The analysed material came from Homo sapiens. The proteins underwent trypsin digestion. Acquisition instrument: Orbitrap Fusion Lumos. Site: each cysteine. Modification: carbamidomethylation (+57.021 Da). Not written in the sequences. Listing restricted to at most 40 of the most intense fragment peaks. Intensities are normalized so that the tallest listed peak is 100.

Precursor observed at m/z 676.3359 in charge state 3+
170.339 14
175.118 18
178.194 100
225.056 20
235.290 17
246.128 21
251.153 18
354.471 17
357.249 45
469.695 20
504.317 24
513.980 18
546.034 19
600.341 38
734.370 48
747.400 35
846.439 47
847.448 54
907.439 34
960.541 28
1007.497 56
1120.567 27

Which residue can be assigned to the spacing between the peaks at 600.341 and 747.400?
The separation is 147.059, consistent with phenylalanine (F) at residue mass 147.068.

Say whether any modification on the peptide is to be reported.
No modification to report.

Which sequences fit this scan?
{"KVDSAVFCLCLDDFPIK": "99%"}

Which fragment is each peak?
357.249 = y3+; 504.317 = y4+; 600.341 = b6+; 734.370 = y6+; 747.400 = b7+; 847.448 = y7+; 907.439 = b8+; 1007.497 = y8+; 1120.567 = y9+

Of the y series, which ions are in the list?
y3, y4, y6, y7, y8 and y9.

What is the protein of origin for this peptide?
Carnitine O-palmitoyltransferase 2, mitochondrial (CPT2, P23786), residues 317 to 333.

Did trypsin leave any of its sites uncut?
1 left uncut: after K1.

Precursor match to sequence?
The calculated m/z comes out at 676.3374, for an error of -2.2 ppm.